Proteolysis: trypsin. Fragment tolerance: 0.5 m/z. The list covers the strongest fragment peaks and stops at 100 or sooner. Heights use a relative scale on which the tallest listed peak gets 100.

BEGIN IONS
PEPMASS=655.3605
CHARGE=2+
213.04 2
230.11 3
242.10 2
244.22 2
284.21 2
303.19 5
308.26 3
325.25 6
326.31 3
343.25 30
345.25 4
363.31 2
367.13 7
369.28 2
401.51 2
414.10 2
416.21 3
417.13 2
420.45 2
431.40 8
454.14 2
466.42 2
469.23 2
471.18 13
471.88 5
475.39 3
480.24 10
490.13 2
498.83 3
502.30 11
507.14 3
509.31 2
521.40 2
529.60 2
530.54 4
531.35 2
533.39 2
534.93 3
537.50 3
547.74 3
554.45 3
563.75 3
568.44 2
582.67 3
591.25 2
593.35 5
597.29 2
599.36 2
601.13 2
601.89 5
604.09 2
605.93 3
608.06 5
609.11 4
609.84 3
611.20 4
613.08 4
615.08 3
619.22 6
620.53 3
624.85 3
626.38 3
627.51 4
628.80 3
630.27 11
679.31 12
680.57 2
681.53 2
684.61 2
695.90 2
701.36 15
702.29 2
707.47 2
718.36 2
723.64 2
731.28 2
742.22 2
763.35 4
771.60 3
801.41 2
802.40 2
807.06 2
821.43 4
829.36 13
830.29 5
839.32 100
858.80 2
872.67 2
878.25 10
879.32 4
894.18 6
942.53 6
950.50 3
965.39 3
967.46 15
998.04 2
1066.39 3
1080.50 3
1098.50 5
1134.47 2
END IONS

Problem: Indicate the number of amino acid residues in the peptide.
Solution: Peptide length = 12 residues.

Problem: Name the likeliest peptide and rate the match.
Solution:
1. NDLQPVLNATPK (very strong, 99%)

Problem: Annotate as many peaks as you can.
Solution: 230.11 is b2 | 244.22 is y2 | 343.25 is b3 | 345.25 is y3 | 416.21 is y4 | 471.18 is b4 | 763.35 is b7-NH3 | 821.43 is y8-H2O | 839.32 is y8 | 950.50 is y9-NH3 | 965.39 is b9 | 967.46 is y9 | 1066.39 is b10 | 1080.50 is y10

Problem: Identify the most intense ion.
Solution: The peak at m/z 839.32 comes from y8, that is, the last 8 residues (PVLNATPK), charge 1+.

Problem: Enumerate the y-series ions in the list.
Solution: y2, y3, y4, y8, y9 and y10.